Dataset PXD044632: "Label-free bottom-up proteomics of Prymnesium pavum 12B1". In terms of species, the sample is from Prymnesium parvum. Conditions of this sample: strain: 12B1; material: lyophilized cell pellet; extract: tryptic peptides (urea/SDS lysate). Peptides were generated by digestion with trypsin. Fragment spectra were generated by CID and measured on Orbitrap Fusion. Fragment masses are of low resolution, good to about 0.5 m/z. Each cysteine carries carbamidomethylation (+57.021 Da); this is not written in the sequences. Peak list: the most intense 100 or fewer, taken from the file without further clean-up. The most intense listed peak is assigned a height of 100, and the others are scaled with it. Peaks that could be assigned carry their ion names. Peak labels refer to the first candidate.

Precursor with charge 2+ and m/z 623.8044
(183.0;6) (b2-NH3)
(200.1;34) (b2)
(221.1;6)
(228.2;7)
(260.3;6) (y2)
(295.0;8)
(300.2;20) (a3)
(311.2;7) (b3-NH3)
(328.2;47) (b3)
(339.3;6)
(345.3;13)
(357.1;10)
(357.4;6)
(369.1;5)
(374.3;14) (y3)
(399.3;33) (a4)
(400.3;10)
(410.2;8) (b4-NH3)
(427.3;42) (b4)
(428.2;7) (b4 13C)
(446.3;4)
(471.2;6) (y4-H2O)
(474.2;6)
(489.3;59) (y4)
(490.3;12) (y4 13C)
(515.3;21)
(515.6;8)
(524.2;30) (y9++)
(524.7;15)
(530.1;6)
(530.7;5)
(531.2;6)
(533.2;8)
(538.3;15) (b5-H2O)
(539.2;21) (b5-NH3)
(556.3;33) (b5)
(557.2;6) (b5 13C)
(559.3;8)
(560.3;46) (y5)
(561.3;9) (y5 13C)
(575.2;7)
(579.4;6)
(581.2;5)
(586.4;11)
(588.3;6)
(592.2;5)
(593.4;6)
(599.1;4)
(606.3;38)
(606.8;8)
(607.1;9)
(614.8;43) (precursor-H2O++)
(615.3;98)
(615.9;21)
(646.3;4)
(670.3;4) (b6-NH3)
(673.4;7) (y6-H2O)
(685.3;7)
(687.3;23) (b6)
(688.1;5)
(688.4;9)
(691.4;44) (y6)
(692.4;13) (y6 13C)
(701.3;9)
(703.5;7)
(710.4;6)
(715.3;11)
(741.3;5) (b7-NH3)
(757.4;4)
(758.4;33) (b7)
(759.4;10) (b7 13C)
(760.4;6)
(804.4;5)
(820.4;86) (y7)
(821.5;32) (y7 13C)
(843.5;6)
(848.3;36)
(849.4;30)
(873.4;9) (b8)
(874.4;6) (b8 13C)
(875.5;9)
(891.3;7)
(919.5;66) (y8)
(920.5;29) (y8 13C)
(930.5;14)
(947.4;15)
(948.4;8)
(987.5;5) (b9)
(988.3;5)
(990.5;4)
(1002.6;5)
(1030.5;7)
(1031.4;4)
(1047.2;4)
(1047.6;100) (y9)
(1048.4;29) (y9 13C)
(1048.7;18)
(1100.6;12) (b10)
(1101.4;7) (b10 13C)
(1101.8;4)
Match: AQQVEMADNLK [0.99]
Modified residues: none
Calculated monoisotopic mass: 1245.6023 Da
Matched intensity: 62%
Backbone bonds with an ion: 9 of 10
Protein match: PspA/IM30 family protein (AB1Y20_021106, A0AB34JJG1)
Protein positions: 135-145
Species: Prymnesium parvum
Observed mass: 1245.594 Da
Residues whose order the peaks leave open: A1-Q2